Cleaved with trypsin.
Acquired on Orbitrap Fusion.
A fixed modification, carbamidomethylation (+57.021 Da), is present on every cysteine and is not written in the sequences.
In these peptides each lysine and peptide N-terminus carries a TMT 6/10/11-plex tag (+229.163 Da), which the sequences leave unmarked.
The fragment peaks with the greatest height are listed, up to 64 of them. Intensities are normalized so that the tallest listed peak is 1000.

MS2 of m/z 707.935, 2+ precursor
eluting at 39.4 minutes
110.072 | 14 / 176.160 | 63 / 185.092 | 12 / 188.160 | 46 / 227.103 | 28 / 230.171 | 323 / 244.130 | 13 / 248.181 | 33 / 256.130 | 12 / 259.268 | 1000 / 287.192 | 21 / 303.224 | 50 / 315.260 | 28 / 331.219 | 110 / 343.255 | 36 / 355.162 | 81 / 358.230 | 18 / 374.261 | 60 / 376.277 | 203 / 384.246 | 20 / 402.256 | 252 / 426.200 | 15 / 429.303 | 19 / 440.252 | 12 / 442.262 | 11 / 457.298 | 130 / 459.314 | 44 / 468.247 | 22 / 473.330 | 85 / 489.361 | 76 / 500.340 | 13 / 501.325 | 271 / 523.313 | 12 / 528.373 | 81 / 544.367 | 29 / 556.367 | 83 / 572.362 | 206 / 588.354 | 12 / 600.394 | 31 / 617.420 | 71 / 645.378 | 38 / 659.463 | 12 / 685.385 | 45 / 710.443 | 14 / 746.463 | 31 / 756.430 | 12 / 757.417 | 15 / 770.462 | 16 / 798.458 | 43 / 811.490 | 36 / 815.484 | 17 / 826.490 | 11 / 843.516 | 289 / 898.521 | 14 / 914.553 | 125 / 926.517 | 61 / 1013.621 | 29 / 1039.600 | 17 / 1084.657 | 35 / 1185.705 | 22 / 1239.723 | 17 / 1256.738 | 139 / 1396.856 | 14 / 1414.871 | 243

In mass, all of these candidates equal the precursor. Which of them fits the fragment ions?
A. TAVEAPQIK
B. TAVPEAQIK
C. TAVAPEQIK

Option C.

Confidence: 0.99
Labelled peaks:
- 227.10: internal PE
- 230.17: intact tag
- 303.22: a1
- 331.22: b1
- 355.16: internal PEQ
- 374.26: a2
- 376.28: y1
- 384.25: b2-H2O
- 402.26: b2
- 426.20: internal APEQ
- 468.25: internal PEQI
- 473.33: a3
- 489.36: y2
- 501.33: b3
- 544.37: a4
- 572.36: b4
- 600.39: y3-NH3
- 617.42: y3
- 746.46: y4
- 770.46: a6
- 798.46: b6
- 826.49: y5-NH3
- 843.52: y5
- 898.52: a7
- 914.55: y6
- 926.52: b7
- 1013.62: y7
- 1039.60: b8
- 1084.66: y8
- 1414.87: precursor